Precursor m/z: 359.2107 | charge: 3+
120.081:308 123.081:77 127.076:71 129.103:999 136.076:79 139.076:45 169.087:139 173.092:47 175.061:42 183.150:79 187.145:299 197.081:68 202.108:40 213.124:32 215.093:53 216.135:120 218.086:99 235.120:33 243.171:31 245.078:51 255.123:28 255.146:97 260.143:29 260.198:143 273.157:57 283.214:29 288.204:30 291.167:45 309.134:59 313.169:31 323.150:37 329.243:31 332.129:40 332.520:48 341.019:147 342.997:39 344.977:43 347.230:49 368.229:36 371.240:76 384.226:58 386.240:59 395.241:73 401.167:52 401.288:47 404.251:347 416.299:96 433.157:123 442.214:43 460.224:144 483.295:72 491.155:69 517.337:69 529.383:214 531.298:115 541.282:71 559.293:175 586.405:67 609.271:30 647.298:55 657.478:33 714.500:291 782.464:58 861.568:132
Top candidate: KMAEVIGSKL 99%
Calculated monoisotopic mass: 1074.6107 Da; Precursor error: -0.4 ppm; Bonds covered: 6 of 9; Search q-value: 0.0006; Taxon: Homo sapiens; Measured neutral mass: 1074.610 Da; Stretches of unproven order: K1-M2, A3-E4, K9-L10
Labelled peaks:
120.081 308 ?
123.081 77 ?
127.076 71 ?
129.103 999 ?
136.076 79 ?
139.076 45 ?
169.087 139 ?
173.092 47 ?
175.061 42 ?
183.150 79 ?
187.145 299 ?
197.081 68 ?
202.108 40 ?
213.124 32 ?
215.093 53 ?
216.135 120 ?
218.086 99 ?
235.120 33 ?
243.171 31 y2-NH3
245.078 51 ?
255.123 28 ?
255.146 97 ?
260.143 29 b2
260.198 143 y2
273.157 57 ?
283.214 29 ?
288.204 30 ?
291.167 45 ?
309.134 59 ?
313.169 31 b3-H2O
323.150 37 ?
329.243 31 ?
332.129 40 ?
332.520 48 ?
341.019 147 ?
342.997 39 ?
344.977 43 ?
347.230 49 y3
368.229 36 ?
371.240 76 ?
384.226 58 ?
386.240 59 y4-H2O
395.241 73 ?
401.167 52 ?
401.288 47 ?
404.251 347 y4
416.299 96 ?
433.157 123 ?
442.214 43 b4-H2O
460.224 144 b4
483.295 72 ?
491.155 69 ?
517.337 69 y5
529.383 214 ?
531.298 115 a5
541.282 71 b5-H2O
559.293 175 b5
586.405 67 ?
609.271 30 ?
647.298 55 ?
657.478 33 ?
714.500 291 ?
782.464 58 ?
861.568 132 ?

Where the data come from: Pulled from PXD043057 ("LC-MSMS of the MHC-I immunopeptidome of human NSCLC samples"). organism=Homo sapiens. The sample: material: lung tumor tissue; clinical group: non-small cell lung carcinoma; extract: MHC class I immunoprecipitation (W6/32), eluted peptides. The experiment did not involve protease digestion of the sample. The experiment used orbitrap as its mass spectrometer.